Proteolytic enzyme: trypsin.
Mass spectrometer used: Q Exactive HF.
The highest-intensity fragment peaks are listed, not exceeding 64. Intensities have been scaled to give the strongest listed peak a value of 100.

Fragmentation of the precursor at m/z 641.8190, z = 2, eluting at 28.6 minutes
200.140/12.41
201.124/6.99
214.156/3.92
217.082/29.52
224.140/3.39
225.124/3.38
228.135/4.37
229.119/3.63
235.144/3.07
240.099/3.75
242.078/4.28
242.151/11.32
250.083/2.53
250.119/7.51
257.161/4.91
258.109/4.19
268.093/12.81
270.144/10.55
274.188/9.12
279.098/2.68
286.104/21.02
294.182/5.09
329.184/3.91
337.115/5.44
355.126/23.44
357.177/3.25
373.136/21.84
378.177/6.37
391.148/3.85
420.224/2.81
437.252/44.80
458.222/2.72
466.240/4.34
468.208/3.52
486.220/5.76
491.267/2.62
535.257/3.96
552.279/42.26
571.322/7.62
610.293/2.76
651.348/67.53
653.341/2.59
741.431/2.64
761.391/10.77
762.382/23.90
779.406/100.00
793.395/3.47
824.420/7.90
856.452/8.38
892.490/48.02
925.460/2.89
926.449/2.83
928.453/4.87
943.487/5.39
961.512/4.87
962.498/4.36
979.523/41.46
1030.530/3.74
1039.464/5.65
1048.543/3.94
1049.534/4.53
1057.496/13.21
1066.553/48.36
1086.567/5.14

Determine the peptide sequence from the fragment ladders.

With a charge of 2+, the precursor at m/z 641.8190 amounts to 1281.623 Da as a neutral molecule.

y-ion ladder, read starting at the C-terminus, from H2O plus a proton (19.018):
y2 274.188: +255.170 = maybe R + V; order not shown
y3 437.252: +163.064 = Y
y4 552.279: +115.027 = D
y5 651.348: +99.069 = V
y6 779.406: +128.058 = Q
y7 892.490: +113.084 = L/I
y8 979.523: +87.033 = S
y9 1066.553: +87.030 = S
From the last y ion to the intact peptide (MH+): 216.08 = maybe D + T, or E + S; order not shown

The b series goes from the N-terminus, and its starting value is a proton (1.007):
b2 217.082: +216.075 = maybe D + T, or E + S; order not shown
b4 391.148: +174.066 = tentatively S + S

Sequence with mass gaps: <gap 216.075>SSLQVDY<gap 255.170>. L is written for L/I.

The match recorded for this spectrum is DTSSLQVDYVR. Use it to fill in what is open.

Gap 216.075 -> DT (216.075)
Gap 255.170 -> VR (255.170)
Its calculated mass is 1281.620 Da, and the precursor gives 1281.623.

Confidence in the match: almost certain, 99%
Identified fragments:
m/z 274.188: y2
m/z 437.252: y3
m/z 552.279: y4
m/z 651.348: y5
m/z 779.406: y6
m/z 892.490: y7
m/z 979.523: y8
m/z 1066.553: y9
m/z 217.082: b2
m/z 391.148: b4
m/z 257.161: y2-17
m/z 420.224: y3-17
m/z 535.257: y4-17
m/z 761.391: y6-18
m/z 762.382: y6-17
m/z 961.512: y8-18
m/z 962.498: y8-17
m/z 1048.543: y9-18
m/z 1049.534: y9-17
m/z 286.104: b3-18
m/z 373.136: b4-18
m/z 486.220: b5-18
m/z 200.140: int. QV-28
m/z 201.124: int. SL
m/z 214.156: int. LQ-28
m/z 228.135: int. QV
m/z 242.151: int. LQ
m/z 279.098: int. DY
m/z 329.184: int. SLQ